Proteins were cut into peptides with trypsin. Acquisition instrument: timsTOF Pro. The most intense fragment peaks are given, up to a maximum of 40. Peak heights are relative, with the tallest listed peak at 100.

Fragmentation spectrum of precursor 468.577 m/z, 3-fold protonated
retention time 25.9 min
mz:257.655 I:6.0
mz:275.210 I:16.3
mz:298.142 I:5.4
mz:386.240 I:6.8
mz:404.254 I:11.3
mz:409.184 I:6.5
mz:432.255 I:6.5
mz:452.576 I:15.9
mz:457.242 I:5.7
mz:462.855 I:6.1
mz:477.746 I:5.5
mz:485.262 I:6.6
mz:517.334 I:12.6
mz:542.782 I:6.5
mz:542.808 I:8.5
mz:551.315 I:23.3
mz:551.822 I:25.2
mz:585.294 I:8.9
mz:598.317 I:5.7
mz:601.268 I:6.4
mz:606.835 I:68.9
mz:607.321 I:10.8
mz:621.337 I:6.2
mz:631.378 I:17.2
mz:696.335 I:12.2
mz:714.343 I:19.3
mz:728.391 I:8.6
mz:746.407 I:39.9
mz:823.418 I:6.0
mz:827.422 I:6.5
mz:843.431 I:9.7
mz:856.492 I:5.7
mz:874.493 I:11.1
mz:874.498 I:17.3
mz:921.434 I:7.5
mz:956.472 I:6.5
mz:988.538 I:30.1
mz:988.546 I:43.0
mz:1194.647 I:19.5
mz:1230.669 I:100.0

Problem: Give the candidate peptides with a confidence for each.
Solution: (ac)-MEINKDNIEKK - very high

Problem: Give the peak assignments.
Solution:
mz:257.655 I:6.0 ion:unknown
mz:275.210 I:16.3 ion:y2
mz:298.142 I:5.4 ion:unknown
mz:386.240 I:6.8 ion:y3-H2O
mz:404.254 I:11.3 ion:y3
mz:409.184 I:6.5 ion:unknown
mz:432.255 I:6.5 ion:unknown
mz:452.576 I:15.9 ion:unknown
mz:457.242 I:5.7 ion:unknown
mz:462.855 I:6.1 ion:unknown
mz:477.746 I:5.5 ion:unknown
mz:485.262 I:6.6 ion:unknown
mz:517.334 I:12.6 ion:y4
mz:542.782 I:6.5 ion:unknown
mz:542.808 I:8.5 ion:y9-NH3²⁺
mz:551.315 I:23.3 ion:y9²⁺
mz:551.822 I:25.2 ion:y9²⁺+i
mz:585.294 I:8.9 ion:unknown
mz:598.317 I:5.7 ion:unknown
mz:601.268 I:6.4 ion:unknown
mz:606.835 I:68.9 ion:y10-H2O²⁺
mz:607.321 I:10.8 ion:y10-NH3²⁺
mz:621.337 I:6.2 ion:unknown
mz:631.378 I:17.2 ion:y5
mz:696.335 I:12.2 ion:unknown
mz:714.343 I:19.3 ion:unknown
mz:728.391 I:8.6 ion:y6-H2O
mz:746.407 I:39.9 ion:y6
mz:823.418 I:6.0 ion:unknown
mz:827.422 I:6.5 ion:unknown
mz:843.431 I:9.7 ion:unknown
mz:856.492 I:5.7 ion:y7-H2O
mz:874.493 I:11.1 ion:unknown
mz:874.498 I:17.3 ion:y7
mz:921.434 I:7.5 ion:unknown
mz:956.472 I:6.5 ion:unknown
mz:988.538 I:30.1 ion:unknown
mz:988.546 I:43.0 ion:y8
mz:1194.647 I:19.5 ion:unknown
mz:1230.669 I:100.0 ion:y10